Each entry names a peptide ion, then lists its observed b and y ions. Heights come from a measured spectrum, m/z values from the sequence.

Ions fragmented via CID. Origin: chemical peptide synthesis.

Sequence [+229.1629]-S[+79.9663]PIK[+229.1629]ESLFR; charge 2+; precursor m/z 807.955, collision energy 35
1. 1218.741/1000 <y_8>
2. 609.874/670 <y_8 2+>
3. 522.303/440 <y_4>
4. 397.169/350 <b_1>
5. 651.346/240 <y_5>
6. 1008.604/190 <y_6>
7. 1093.606/180 <b_5>
8. 720.899/120 <b_8 2+>
9. 1440.790/120 <b_8>
10. 504.806/110 <y_6 2+>
11. 964.563/110 <b_4>
12. 607.305/100 <b_3>
13. 435.271/50 <y_3>
14. 322.187/20 <y_2>
15. 547.307/20 <b_5 2+>
16. 590.823/20 <b_6 2+>
17. 1293.722/20 <b_7>
18. 647.365/10 <b_7 2+>
19. 1121.688/10 <y_7>

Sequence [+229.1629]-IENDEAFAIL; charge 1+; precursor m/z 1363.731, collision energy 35
1. 1232.636/1000 <b_9>
2. 1119.552/870 <b_8>
3. 1048.515/470 <b_7>
4. 901.446/260 <b_6>
5. 701.367/250 <b_4>
6. 830.409/180 <b_5>
7. 472.297/30 <b_2>
8. 586.340/20 <b_3>

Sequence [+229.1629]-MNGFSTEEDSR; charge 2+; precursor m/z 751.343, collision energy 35
1. 1240.535/1000 <b_9>
2. 262.151/560 <y_2>
3. 996.466/170 <b_7>
4. 1125.508/130 <b_8>
5. 679.344/110 <b_4>
6. 1141.476/110 <y_10>
7. 506.221/70 <y_4>
8. 823.343/70 <y_7>
9. 1027.433/70 <y_9>
10. 361.211/60 <b_1>
11. 475.254/60 <b_2>
12. 766.376/60 <b_5>
13. 377.178/50 <y_3>
14. 867.423/50 <b_6>
15. 532.275/40 <b_3>
16. 736.311/40 <y_6>
17. 1327.567/40 <b_10>
18. 970.411/30 <y_8>
19. 635.263/20 <y_5>

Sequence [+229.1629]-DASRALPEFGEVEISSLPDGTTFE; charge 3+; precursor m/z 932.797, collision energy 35
1. 1016.033/1000 <b_17 2+>
2. 766.325/390 <y_7>
3. 872.459/260 <b_14 2+>
4. 959.491/100 <b_16 2+>
5. 751.396/80 <b_12 2+>
6. 815.917/70 <b_13 2+>
7. 879.409/70 <y_8>
8. 1053.474/70 <y_10>
9. 1201.108/70 <b_21 2+>
10. 915.975/60 <b_15 2+>
11. 1251.632/50 <b_22 2+>
12. 422.248/30 <b_6 2+>
13. 966.441/30 <y_9>
14. 345.197/20 <b_1>
15. 535.296/20 <b_8 2+>
16. 608.830/20 <b_9 2+>
17. 659.367/20 <b_4>
18. 701.862/20 <b_11 2+>
19. 843.489/20 <b_6>
20. 1122.073/20 <b_19 2+>
21. 1166.558/20 <y_11>
22. 1295.600/20 <y_12>
23. 669.273/10 <y_6>
24. 1069.584/10 <b_8>
25. 1953.896/10 <y_18>